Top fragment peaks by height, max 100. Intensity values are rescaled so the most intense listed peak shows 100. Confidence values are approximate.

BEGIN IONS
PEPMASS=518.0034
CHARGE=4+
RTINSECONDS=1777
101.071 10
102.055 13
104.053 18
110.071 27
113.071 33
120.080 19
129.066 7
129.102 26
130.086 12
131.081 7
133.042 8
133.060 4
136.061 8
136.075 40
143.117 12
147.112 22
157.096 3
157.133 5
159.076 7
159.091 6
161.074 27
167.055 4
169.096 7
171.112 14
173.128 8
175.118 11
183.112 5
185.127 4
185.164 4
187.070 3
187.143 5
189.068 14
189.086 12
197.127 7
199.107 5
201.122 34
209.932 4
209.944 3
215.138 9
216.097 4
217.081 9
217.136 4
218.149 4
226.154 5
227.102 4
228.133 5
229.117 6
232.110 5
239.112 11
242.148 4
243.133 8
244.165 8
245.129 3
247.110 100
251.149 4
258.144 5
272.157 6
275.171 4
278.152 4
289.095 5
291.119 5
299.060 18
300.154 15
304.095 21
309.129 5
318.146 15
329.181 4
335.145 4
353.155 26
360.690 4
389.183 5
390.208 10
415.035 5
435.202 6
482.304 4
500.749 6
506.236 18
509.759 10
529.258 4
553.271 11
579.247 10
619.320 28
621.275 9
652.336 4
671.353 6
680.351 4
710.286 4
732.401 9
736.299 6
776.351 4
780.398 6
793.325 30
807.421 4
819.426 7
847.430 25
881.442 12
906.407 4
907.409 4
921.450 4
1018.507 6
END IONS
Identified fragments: y1 (175.118) | y4 (390.208) | y5 (553.271) | y6 (652.336) | y7 (780.398) | y8 (881.442) | y9 (1018.507) | y9++ (509.759) | y12++ (680.351) | b2 (239.112) | b3 (353.155) | b5 (579.247) | b6 (710.286) | b13+++ (506.236) | y9-H2O++ (500.749) | y12-H2O++ (671.353) | b3-H2O (335.145) | internal GTG (216.097) | internal TQV (329.181) | imm Q (101.071) | imm E (102.055) | imm M (104.053) | imm H (110.071) | imm Y (136.075)
Possible identities: {"HTNPEMLEVHTQVYGTGR": "99%"}
PTMs: none
Chemical formula: C88H137N27O29S
Observed mass: 2067.984 Da

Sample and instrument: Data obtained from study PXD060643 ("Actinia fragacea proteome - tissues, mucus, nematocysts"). This one is from Actinia fragacea. The protein sample was treated with trypsin for digestion. The data come from Q Exactive HF.